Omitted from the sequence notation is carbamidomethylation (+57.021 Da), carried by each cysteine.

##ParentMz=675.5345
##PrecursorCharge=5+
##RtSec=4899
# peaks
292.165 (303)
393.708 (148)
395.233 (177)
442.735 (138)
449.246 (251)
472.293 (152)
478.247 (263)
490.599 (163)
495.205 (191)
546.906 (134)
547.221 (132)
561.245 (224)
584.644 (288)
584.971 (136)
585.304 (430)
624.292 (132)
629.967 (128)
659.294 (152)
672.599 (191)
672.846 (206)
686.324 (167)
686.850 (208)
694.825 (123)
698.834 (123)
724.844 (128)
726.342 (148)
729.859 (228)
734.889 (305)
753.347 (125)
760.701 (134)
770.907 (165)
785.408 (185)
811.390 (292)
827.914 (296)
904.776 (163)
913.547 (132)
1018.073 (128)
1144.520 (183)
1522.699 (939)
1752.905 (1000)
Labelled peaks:
- 734.89: y13++
- 827.91: y15++ +DA
- 584.64: y16+++ +P
- 292.17: b2 +YK
- 478.25: b3 +W
- 1522.70: b14
- 811.39: b15++ +V
- 753.35: b14-NH3++
ID: YKWSVSGDREDAAGVPDAPSHFQHTAGLVFK as its M+1 isotope
Probability correct: 50%
Observed mass: 3372.636 Da (M+1 peak)

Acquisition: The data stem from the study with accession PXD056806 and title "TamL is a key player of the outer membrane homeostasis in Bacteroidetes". Organism(s): Flavobacterium johnsoniae. Sample details: medium: CYE medium. The proteins had been digested by trypsin. Instrument of acquisition: timsTOF Pro.